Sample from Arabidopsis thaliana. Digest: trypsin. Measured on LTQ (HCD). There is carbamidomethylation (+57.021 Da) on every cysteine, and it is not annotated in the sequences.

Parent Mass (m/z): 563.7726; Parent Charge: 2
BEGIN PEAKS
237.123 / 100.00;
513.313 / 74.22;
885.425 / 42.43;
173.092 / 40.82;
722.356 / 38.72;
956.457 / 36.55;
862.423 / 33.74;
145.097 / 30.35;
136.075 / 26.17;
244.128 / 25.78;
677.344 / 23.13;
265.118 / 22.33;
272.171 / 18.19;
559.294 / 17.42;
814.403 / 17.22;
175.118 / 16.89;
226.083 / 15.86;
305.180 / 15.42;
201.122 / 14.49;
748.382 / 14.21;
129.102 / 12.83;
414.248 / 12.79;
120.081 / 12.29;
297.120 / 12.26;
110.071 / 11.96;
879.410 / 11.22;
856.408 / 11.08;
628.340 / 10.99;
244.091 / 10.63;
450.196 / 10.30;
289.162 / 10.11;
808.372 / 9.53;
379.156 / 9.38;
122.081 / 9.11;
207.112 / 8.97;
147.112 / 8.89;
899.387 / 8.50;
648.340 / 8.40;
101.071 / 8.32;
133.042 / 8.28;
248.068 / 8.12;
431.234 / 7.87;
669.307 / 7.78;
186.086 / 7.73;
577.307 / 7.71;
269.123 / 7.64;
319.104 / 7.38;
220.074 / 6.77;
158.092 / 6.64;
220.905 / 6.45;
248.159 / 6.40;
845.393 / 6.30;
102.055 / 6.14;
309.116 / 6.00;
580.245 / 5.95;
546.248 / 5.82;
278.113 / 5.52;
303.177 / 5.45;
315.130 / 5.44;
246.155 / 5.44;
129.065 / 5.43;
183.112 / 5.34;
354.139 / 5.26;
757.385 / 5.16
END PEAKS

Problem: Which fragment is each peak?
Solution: 147.112 -> y(1); 248.159 -> y(2); 305.180 -> y(3); 677.344 -> y(7); 748.382 -> y(8); 862.423 -> y(9); 265.118 -> b(2); 379.156 -> b(3); 450.196 -> b(4); 129.102 -> y(1)-H2O; 845.393 -> y(9)-NH3; 546.248 -> b(5)-NH3; 237.123 -> a(2); 136.075 -> Imm-Y

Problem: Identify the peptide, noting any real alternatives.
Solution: TYNAIGSDGTK
Probability correct: 99%

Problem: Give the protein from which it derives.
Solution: Probable cinnamyl alcohol dehydrogenase 9 (CAD9, P42734), residues 123 to 133.

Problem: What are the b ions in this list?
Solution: b2, b3 and b4.

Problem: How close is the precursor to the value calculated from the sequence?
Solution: Calculation gives m/z 563.7724, hence an error of +0.4 ppm.